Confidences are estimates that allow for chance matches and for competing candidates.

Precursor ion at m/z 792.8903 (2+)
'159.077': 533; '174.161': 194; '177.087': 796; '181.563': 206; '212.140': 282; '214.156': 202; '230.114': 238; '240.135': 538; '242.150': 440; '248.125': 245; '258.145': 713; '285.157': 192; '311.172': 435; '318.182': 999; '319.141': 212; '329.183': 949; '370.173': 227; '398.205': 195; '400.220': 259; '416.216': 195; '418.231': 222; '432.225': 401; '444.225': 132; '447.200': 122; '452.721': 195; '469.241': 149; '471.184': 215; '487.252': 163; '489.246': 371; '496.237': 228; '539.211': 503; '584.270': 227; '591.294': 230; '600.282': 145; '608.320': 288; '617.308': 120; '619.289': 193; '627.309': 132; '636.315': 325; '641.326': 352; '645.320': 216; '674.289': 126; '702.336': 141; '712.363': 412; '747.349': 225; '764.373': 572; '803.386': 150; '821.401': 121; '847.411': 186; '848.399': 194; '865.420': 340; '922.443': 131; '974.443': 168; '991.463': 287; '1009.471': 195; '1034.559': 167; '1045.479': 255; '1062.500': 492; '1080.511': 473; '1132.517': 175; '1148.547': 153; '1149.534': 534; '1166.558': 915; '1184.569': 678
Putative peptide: FK(ac)NGFQTGSASK(ac)ASA
Assignment confidence: strong
Mods: acetylation on K2 and acetylation on K12
Chemical formula: C69H105N19O24
Calculated monoisotopic mass: 1583.7580 Da
Precursor mass error: +5.1 ppm
Explained intensity: 69%
Bonds covered: 12 of 14
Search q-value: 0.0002
Taxon: Saccharomyces cerevisiae
Order not shown by the fragments: F1-K2, S14-A15
Annotated peaks:
m/z 177.09: y2
m/z 248.13: y3
m/z 418.23: y4
m/z 821.40: y9
m/z 318.18: b2
m/z 432.23: b3
m/z 489.25: b4
m/z 636.32: b5
m/z 764.37: b6
m/z 865.42: b7
m/z 922.44: b8
m/z 1009.47: b9
m/z 1080.51: b10
m/z 584.27: b11++
m/z 159.08: y2-H2O
m/z 230.11: y3-H2O
m/z 400.22: y4-H2O
m/z 487.25: y5-H2O
m/z 645.32: y7-H2O
m/z 702.34: y8-H2O
m/z 803.39: y9-H2O
m/z 619.29: b5-NH3
m/z 747.35: b6-NH3
m/z 847.41: b7-H2O
m/z 848.40: b7-NH3
m/z 452.72: b8-H2O++
m/z 991.46: b9-H2O
m/z 496.24: b9-H2O++
m/z 1062.50: b10-H2O
m/z 1149.53: b11-H2O
m/z 608.32: a5
m/z 214.16: int. K(ac)A-CO
m/z 240.14: int. SK(ac)-H2O
m/z 242.15: int. K(ac)A
m/z 258.15: int. SK(ac)
m/z 285.16: int. K(ac)N
m/z 311.17: int. ASK(ac)-H2O
m/z 319.14: int. NGF
m/z 329.18: int. ASK(ac)
m/z 416.22: int. SASK(ac)
m/z 447.20: int. NGFQ

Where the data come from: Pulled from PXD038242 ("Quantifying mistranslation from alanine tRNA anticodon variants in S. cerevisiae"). This sample is of Saccharomyces cerevisiae origin. Experimental condition: material: cells; medium: medium lacking leucine and uracil. Proteolysis was carried out with trypsin. Fragment spectra were generated by HCD and measured on Orbitrap Eclipse.